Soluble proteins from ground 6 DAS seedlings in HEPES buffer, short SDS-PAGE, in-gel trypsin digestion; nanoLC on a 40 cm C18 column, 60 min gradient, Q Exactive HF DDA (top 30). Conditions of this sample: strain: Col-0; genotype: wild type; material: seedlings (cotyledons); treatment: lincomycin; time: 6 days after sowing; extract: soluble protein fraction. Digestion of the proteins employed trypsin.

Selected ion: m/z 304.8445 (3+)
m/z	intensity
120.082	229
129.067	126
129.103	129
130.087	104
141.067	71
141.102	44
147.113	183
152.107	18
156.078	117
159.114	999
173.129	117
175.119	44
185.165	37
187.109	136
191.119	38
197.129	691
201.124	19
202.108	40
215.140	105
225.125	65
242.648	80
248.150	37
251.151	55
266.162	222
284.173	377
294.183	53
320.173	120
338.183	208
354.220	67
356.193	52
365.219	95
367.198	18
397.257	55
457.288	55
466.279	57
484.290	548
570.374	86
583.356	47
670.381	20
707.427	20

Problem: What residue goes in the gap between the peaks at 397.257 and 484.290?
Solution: Observed difference: 87.033. Matching residue: serine (S). Residue mass: 87.032.

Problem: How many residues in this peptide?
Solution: Residue count: 8.

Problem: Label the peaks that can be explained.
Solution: y1-18 at 129.103 | y1-17 at 130.087 | y1 at 147.113 | a2 at 215.140 | b2-18 at 225.125 | y4^2 at 242.648 | y2-18 at 266.162 | y2 at 284.173 | internal SIH-18 at 320.173 | internal SIH at 338.183 | y3 at 397.257 | y4-18 at 466.279 | y4 at 484.290 | y5 at 583.356 | y6 at 670.381

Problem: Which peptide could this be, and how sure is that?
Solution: ELSVSIHK
ID confidence: firm, 99%

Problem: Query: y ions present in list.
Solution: y1, y2, y3, y4, y5 and y6.

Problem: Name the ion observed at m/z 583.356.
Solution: For m/z 583.356, the assignment is y5: the last 5 residues (VSIHK), charge 1+.